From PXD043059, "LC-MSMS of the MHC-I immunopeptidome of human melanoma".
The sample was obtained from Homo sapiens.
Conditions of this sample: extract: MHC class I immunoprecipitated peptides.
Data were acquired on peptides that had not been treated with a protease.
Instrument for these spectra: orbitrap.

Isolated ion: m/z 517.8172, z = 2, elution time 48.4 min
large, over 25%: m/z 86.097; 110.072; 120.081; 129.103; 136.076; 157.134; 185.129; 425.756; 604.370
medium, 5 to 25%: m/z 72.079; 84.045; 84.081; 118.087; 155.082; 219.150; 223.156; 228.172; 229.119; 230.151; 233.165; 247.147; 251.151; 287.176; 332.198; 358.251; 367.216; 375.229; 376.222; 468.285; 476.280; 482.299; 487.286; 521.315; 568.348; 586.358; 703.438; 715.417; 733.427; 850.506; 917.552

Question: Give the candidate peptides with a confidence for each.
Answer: ALFVKTKEV
Posterior probability: 0.99

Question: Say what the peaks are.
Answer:
118.087: y1+
375.229: y3+
476.280: y4+
604.370: y5+
703.438: y6+
850.506: y7+
425.756: y7++
482.299: y8++
185.129: b2+
332.198: b3+
917.552: b8+
229.119: y2-H2O+
586.358: y5-H2O+
157.134: a2+
219.150: FV-CO internal
228.172: VK internal
230.151: KT internal
247.147: FV internal
487.286: KTKE internal
72.079: imm(V)
84.045: imm(E-H2O)
84.081: imm(K-NH3)
86.097: imm(L/I)
120.081: imm(F)